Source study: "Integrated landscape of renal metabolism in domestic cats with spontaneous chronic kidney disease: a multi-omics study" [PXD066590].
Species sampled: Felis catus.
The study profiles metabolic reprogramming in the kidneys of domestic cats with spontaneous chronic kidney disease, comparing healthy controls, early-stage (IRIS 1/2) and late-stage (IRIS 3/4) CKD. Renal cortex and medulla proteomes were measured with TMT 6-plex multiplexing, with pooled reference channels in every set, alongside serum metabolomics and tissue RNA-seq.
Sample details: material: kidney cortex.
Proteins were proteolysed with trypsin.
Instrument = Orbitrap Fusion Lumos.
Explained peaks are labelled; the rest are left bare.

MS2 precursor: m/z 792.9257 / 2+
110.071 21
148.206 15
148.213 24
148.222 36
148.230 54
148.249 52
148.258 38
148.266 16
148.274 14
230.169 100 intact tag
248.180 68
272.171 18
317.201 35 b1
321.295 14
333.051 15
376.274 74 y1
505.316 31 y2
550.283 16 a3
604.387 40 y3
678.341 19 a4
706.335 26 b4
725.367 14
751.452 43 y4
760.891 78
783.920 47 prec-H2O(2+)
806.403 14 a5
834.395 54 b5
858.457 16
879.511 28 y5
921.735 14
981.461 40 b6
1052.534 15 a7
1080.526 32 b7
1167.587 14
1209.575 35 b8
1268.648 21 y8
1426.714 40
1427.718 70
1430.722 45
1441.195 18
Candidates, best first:
1) [TMT6plex]-STC[Carbamidomethyl]QQFVEK[TMT6plex], 99%
Modified residues: a TMT 6/10/11-plex tag on the N-terminus, carbamidomethylation on C3 and a TMT 6/10/11-plex tag on K9; Precursor error: -0.9 ppm; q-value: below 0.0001; Protein: Small ribosomal subunit protein mS23 (MRPS23, A0ABI7ZQP7); Precursor neutral mass: 1583.837 Da